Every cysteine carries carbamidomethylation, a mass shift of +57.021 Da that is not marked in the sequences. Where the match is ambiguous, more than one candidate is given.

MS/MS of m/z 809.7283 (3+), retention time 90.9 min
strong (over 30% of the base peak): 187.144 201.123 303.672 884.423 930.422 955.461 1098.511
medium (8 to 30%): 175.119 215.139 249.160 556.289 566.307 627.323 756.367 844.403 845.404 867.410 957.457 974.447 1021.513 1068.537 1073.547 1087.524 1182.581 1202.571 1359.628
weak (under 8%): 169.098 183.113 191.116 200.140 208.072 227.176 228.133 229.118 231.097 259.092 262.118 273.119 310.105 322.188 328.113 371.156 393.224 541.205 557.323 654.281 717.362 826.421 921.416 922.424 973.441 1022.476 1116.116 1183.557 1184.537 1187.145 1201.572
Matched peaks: y8 955.461, internal IS 201.123, b8 930.422, y7 884.423, b10 1098.511, y5 627.323, y1 175.119, y9 1068.537, b12 1359.628, y6 756.367, a2 249.160, y7-NH3 867.410, y4 556.289, y10 1182.581, internal FN 262.118, internal IS-H2O 183.113, y3 393.224, internal NI-CO 200.140, internal NI 228.133, y2 322.188, internal II 227.176, internal PA 169.098
Peptide candidates:
1) YIISHSNDPAFNIAQEAYAFR [very high]
Theoretical neutral mass: 2426.1655 Da
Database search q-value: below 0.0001
Protein match: lipoate--protein ligase (IGS65_008310, A0AAX1K295)
Position in protein: 3-23
Residues whose order the peaks leave open: Y1-D8, P9-A10

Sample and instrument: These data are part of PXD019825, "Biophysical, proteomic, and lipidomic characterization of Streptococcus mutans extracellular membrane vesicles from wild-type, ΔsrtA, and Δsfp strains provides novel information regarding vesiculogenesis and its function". Sample species: Streptococcus mutans serotype C. Sample details: material: cytoplasmic membrane; medium: Terleckyj defined medium; genotype: wild type. Proteins were cut into peptides with trypsin. Analysis was carried out on Q Exactive HF.